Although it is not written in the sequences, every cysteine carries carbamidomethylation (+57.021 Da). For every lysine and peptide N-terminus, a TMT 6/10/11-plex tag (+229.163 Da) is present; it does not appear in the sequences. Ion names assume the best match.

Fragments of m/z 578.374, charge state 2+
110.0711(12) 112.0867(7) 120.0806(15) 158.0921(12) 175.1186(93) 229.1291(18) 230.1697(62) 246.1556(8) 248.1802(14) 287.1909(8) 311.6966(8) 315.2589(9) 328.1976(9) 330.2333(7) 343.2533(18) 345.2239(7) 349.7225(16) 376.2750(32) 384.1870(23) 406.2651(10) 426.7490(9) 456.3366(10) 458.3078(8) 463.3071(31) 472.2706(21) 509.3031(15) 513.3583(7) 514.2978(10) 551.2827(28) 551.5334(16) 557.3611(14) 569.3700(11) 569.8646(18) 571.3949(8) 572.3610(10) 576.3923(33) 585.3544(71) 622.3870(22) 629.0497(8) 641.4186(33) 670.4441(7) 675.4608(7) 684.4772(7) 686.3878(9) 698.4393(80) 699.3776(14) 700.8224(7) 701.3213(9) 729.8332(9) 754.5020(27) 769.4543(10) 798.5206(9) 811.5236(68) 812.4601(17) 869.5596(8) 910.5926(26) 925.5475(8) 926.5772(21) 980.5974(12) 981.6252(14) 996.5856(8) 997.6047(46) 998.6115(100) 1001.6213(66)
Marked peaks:
175.12  y_1
246.16  y_2
345.22  y_3
458.31  y_4
571.39  y_5
684.48  y_6
798.52  y_7
869.56  y_8
287.19  b_1
472.27  b_3
585.35  b_4
698.44  b_5
811.52  b_6
910.59  b_7
981.63  b_8
158.09  y_1-NH3
229.13  y_2-NH3
328.20  y_3-NH3
330.23  a_2
557.36  a_4
670.44  a_5
569.37  precursor-H2O++
569.86  precursor-NH3++
112.09  imm. R-NH3
230.17  tag ion
Candidate sequences:
1. GANLILVAR: 0.99
Calculated mass: 1154.7338 Da; Share of listed intensity explained: 44%; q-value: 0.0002; Protein's organism: Chaetomium thermophilum; Observed mass: 1154.733 Da

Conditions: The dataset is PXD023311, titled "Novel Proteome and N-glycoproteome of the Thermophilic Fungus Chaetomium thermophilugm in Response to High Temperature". Species sampled: Thermochaetoides thermophila. Proteolysis: trypsin. Measured on Q Exactive Plus (HCD).